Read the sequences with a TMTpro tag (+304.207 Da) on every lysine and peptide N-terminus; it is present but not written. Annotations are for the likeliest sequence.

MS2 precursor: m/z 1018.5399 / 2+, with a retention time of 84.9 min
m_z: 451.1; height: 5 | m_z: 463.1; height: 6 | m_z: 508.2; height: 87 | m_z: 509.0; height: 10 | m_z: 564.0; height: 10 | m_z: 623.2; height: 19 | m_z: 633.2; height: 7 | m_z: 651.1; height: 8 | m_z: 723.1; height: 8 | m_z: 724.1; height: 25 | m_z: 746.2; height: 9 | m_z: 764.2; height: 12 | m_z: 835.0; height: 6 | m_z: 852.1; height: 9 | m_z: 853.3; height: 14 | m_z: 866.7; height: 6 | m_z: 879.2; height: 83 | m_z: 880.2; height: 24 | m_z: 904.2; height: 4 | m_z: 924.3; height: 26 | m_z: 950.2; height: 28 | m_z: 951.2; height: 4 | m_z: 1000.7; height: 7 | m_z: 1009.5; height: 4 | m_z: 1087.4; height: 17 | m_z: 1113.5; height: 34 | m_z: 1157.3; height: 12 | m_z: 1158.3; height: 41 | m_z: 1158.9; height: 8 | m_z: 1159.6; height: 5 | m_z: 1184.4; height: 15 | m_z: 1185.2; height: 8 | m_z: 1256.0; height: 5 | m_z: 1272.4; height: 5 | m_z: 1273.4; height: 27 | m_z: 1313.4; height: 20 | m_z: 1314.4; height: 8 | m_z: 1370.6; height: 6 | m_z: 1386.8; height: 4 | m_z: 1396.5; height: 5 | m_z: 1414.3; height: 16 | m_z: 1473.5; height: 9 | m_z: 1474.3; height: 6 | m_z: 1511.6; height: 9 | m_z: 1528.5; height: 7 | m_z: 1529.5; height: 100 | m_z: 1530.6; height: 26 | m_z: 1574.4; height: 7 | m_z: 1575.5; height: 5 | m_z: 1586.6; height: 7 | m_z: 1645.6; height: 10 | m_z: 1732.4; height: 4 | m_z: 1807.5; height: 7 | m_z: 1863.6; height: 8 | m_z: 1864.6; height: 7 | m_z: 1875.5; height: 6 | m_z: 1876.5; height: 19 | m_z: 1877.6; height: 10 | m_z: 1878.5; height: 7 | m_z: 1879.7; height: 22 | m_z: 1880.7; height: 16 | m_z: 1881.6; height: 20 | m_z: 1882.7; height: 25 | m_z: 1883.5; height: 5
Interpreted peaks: 451.1 y1 +K, 508.2 y2 +G, 723.1 y4 +TN, 852.1 y5 +E, 1157.3 y8 +AYA, 1272.4 y9 +D, 463.1 b2 +SA, 564.0 b3 +T, 651.1 b4 +S, 764.2 b5 +I, 879.2 b6 +D, 950.2 b7 +A, 1113.5 b8 +Y, 1184.4 b9 +A, 1313.4 b10 +E, 1414.3 b11 +T, 1528.5 b12 +N, 633.2 b4-H2O, 746.2 b5-H2O, 1396.5 b11-H2O, 1511.6 b12-NH3, 623.2 a4, 1009.5 prec-H2O++, 509.0 y2 isotope, 880.2 b6 isotope, 951.2 b7 isotope, 1314.4 b10 isotope
Suggested sequence: SATSIDAYAETNGK, almost certain, 99%
Monoisotopic mass: 2035.0719 Da | Error: -3.3 ppm | Share of listed intensity explained: 47% | Bonds covered: 12 of 13 | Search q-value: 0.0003

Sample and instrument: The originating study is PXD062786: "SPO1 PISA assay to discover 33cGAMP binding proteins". organism=Bacillus phage SPO1. The sample: material: phage-infected cell lysate; extract: soluble protein after heat treatment (PISA); multiplexed conditions: buffer control, 3′3′-cGAMP 200 µM, 3′3′-cGG 200 µM; heat gradient 48–58 °C. Protease for the digest: trypsin. The spectra come from Orbitrap Eclipse, and fragmentation was by CID. Fragment tolerance: 0.5 m/z.